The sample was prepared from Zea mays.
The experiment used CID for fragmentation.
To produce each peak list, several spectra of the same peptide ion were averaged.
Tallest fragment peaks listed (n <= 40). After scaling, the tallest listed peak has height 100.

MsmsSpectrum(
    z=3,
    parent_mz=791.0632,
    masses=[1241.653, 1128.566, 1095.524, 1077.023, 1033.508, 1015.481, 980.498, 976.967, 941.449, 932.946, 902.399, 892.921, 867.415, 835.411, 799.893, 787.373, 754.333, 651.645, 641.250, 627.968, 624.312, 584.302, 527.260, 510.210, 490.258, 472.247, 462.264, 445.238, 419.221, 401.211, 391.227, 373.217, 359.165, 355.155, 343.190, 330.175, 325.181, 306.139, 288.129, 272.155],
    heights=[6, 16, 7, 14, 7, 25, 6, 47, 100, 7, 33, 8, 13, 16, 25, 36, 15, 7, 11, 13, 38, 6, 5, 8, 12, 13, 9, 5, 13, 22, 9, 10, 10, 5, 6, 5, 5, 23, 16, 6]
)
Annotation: 527.260 = y4, 624.312 = y5, 787.373 = y6, 902.399 = y7, 1015.481 = y8, 1128.566 = y9, 1241.653 = y10, 799.893 = y13^2, 835.411 = y14^2, 892.921 = y15^2, 941.449 = y16^2, 976.967 = y17^2, 1033.508 = y18^2, 1077.023 = y19^2, 306.139 = b3, 419.221 = b4, 490.258 = b5, 288.129 = b3-18, 401.211 = b4-18, 472.247 = b5-18, 391.227 = a4, 462.264 = a5, 272.155 = int(SIA), 355.155 = int(APDA), 510.210 = int(PDAPE), 584.302 = int(PEMLL), 641.250 = int(PDAPEM)
Possible identities: {"AFSIAPDAPEMLLLDYPSHQR": "very strong"}
Modifications: none
Molecular formula: C107H163N27O32S
Explained intensity: 83%
Stretches of unproven order: A1-F2, P9-M11, S18-R21